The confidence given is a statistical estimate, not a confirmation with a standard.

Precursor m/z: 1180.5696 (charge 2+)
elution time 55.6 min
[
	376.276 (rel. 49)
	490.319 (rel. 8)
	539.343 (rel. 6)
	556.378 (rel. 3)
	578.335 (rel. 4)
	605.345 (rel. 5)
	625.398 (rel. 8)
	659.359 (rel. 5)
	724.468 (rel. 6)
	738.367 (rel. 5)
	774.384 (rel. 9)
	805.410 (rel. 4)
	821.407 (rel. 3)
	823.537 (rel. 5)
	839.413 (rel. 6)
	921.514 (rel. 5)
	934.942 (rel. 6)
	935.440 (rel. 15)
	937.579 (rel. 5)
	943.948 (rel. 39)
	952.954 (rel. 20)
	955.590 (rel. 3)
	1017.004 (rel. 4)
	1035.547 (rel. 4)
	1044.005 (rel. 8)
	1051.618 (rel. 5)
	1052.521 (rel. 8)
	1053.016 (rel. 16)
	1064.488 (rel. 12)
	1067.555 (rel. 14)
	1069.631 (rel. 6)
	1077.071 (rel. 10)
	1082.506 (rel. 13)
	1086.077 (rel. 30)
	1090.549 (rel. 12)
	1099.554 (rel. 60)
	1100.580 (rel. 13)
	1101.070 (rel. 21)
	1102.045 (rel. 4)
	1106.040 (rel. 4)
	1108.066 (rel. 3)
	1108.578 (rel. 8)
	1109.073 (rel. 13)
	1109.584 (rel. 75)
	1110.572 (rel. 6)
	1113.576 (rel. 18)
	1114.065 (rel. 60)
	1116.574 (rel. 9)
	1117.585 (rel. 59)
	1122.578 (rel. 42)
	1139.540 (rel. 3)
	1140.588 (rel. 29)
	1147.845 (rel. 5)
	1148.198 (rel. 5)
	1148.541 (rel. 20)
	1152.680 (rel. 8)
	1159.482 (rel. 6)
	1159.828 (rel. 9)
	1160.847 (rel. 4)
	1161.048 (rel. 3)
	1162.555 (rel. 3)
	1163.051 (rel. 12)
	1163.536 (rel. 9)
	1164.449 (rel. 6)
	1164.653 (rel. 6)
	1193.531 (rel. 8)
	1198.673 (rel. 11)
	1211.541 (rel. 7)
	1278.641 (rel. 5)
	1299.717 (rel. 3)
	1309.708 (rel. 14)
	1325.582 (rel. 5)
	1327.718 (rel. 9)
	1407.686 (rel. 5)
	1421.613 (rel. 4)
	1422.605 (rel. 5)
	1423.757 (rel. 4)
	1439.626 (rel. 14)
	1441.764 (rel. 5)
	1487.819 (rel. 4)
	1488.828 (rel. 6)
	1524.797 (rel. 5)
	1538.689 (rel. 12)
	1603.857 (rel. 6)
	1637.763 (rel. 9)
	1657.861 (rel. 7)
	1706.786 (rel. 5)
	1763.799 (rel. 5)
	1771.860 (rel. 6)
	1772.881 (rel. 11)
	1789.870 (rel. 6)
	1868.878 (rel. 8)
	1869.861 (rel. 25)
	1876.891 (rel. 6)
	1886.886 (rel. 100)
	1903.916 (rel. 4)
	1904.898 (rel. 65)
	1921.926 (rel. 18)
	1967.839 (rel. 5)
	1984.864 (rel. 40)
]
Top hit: (tmt)-RLGS(ph)VVNNEENTC(cam)SDK(tmt)
Assignment confidence: 99%
Mods: a TMT 6/10/11-plex tag on the N-terminus, phosphorylation on S4, carbamidomethylation on C13 and a TMT 6/10/11-plex tag on K16
Elemental formula: C87[13C]8H161N26[15N]2O37PS
Theoretical neutral mass: 2359.1245 Da
Mass error: +0.1 ppm
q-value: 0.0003
From protein: Aminopeptidase N (M1AAP, O96935)
Protein positions: 128-143
Fragment assignments: y1 (376.276), y3 (578.335), y4 (738.367), y5 (839.413), y7 (1082.506), y8 (1211.541), y9 (1325.582), y10 (1439.626), y11 (1538.689), y12 (1637.763), b3 (556.378), b6 (921.514), b7 (1035.547), b9 (1278.641), b10 (1407.686), b15 (1984.864), y5-18 (821.407), y7-18 (1064.488), y8-18 (1193.531), y10-18 (1421.613), y10-17 (1422.605), y13-98 (1706.786), y14-98 (1763.799), y15-98 (1876.891), b4-98 (625.398), b5-98 (724.468), b5-17 (805.410), b6-98 (823.537), b7-98 (937.579), b8-98 (1051.618), b10-98 (1309.708), b11-98 (1423.757), b12-98 (1524.797), b14-98 (1771.860), b15-98 (1886.886), b15-17 (1967.839), b15-98^2 (943.948)

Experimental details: The biological material was derived from Plasmodium falciparum 3D7. Recorded for this sample: strain: 3D7 DiCre PP7-HA:loxP; material: schizonts (saponin-lysed parasite pellet); medium: RPMI 1640 with Albumax II in human erythrocytes; extract: SMOAC phosphopeptide enrichment, basic reversed-phase fractionation; tmt channels: vehicle (DMSO) vs rapamycin-induced PP7 disruption, 5 each; fraction: fraction 4. The peptides result from digestion with trypsin. Note that the data were acquired on Orbitrap Eclipse with CID fragmentation.